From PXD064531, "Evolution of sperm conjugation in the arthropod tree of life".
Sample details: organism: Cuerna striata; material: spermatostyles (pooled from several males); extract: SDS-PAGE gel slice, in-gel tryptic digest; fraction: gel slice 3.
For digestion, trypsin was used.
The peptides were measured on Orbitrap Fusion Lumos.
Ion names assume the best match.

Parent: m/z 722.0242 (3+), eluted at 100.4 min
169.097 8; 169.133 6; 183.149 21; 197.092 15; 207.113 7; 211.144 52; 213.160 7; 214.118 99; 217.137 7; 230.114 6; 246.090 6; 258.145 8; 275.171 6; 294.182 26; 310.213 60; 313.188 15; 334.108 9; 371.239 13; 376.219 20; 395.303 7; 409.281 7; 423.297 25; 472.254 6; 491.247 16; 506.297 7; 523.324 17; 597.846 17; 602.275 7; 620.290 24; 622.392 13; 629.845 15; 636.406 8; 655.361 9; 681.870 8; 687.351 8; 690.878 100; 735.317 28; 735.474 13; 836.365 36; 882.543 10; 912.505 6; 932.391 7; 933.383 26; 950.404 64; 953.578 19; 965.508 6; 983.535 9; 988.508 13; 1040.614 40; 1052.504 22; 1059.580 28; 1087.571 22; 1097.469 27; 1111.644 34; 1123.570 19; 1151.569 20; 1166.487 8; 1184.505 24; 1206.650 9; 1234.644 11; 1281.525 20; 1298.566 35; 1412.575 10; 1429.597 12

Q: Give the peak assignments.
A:
- 275.17: y(2) +QK
- 376.22: y(3) +T
- 491.25: y(4) +D
- 620.29: y(5) +E
- 735.32: y(6) +D
- 836.37: y(7) +T
- 950.40: y(8) +N
- 1097.47: y(9) +F
- 1184.51: y(10) +S
- 1429.60: y(12) +MN
- 214.12: b(2) +VN
- 313.19: b(3) +V
- 523.32: b(5) +PL
- 622.39: b(6) +V
- 735.47: b(7) +L
- 258.15: y(2)-NH3
- 602.28: y(5)-H2O
- 932.39: y(8)-H2O
- 933.38: y(8)-NH3
- 1166.49: y(10)-H2O
- 1281.53: y(11)-NH3
- 1412.58: y(12)-NH3
- 197.09: b(2)-NH3
- 506.30: b(5)-NH3
- 183.15: int PL-CO
- 211.14: int PL
- 213.16: int LV
- 230.11: int TQ
- 246.09: int MN
- 310.21: int VPL
- 409.28: int VPLV
- 423.30: int PLVL

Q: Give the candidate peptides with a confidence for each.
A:
- VNVPLVLMNSFNTDEDTQK (confidence 99%)

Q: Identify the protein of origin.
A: UTP--glucose-1-phosphate uridylyltransferase (g.18386, A0A1B6EKX9, Cuerna arida), residues 173 to 191; the same sequence is also encoded elsewhere (other genes: 3).

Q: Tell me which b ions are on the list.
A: b2, b3, b5, b6 and b7.

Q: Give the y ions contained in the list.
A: y2, y3, y4, y5, y6, y7, y8, y9, y10 and y12.

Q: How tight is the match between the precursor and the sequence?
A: From the calculated m/z, 722.0245, an error of -0.5 ppm follows.